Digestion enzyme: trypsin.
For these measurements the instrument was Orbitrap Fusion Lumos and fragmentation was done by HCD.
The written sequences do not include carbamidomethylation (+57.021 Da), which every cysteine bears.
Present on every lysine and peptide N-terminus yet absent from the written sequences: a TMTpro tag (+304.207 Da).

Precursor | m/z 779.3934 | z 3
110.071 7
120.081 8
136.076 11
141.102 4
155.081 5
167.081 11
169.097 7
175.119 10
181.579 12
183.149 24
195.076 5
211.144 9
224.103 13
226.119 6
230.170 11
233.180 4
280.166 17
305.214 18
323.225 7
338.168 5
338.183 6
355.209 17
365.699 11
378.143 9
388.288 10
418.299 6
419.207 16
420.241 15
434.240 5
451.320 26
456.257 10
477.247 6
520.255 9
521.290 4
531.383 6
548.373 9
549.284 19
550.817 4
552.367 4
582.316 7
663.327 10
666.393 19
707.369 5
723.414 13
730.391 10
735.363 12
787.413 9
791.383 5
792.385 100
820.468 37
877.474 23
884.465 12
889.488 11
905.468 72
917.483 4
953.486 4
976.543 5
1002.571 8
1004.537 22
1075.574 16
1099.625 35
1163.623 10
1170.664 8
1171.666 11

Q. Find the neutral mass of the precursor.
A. 2335.158 Da = 3 × (m/z − 1.00728).

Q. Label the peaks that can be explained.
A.
  141.102 internal AP-CO
  155.081 internal PG
  169.097 internal AP
  175.119 y1
  183.149 internal PI-CO
  211.144 internal PI
  305.214 whole tag
  355.209 y3-CH4SO
  365.699 y6^2
  378.143 internal PIS(+79.97)
  419.207 y3
  420.241 b1
  456.257 y4-CH4SO
  477.247 y9-H3PO4^2
  520.255 y4
  521.290 a2
  549.284 b2
  582.316 y11-H3PO4^2
  666.393 y6-CH4SO
  707.369 a3
  723.414 y7-CH4SO
  730.391 y6
  735.363 b3
  787.413 y7
  792.385 b4
  820.468 y8-CH4SO
  877.474 a5
  884.465 y8
  905.468 b5
  953.486 y9-H3PO4
  976.543 a6
  1004.537 b6
  1075.574 b7
  1163.623 y11-H3PO4

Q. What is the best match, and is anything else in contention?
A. DEWGLVAPIS(+79.97)PGPLTPM(+15.99)R
P(correct): 99%

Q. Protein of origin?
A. Microtubule-associated protein 2 (MAP2, P11137), residues 276 to 293.

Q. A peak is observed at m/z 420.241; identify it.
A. m/z 420.241, ion b1, the first residue (D), charge 1+.

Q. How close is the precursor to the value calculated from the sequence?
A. The error is -1.0 ppm relative to the theoretical m/z of 779.3942.